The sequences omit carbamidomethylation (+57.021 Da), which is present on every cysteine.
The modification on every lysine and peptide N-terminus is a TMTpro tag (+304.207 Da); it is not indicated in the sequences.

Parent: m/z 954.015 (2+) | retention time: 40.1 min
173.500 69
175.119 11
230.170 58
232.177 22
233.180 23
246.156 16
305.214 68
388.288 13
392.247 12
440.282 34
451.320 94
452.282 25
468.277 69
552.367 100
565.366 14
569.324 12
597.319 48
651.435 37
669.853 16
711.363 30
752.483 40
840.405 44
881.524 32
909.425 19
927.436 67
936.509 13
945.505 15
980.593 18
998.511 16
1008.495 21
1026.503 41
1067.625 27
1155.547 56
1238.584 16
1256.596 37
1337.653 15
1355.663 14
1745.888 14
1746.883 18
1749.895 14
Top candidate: YENESVETVTK
Probability: 99%
Chemical formula: C71[13C]14H137N15[15N]4O29
Theoretical neutral mass: 1906.0181 Da
Bonds covered: 10 of 10
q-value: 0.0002
Taxon: Rattus norvegicus
Residues whose order the peaks leave open: none
Fragment ions: whole tag (305.21), a1 (440.28), y1 (451.32), b1 (468.28), y2 (552.37), a2 (569.32), b2 (597.32), y3 (651.44), b3 (711.36), y4 (752.48), b4 (840.41), y5 (881.52), b5-18 (909.43), b5 (927.44), precursor-17^2 (945.51), y6 (980.59), a6 (998.51), b6-18 (1008.50), b6 (1026.50), y7 (1067.63), b7 (1155.55), b8-18 (1238.58), b8 (1256.60), b9-18 (1337.65), b9 (1355.66)

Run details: Biological source: Rattus norvegicus. Recorded for this sample: material: whole brain. The sample was digested using trypsin. The fragmentation method was HCD, and the measurements were made on Orbitrap Fusion.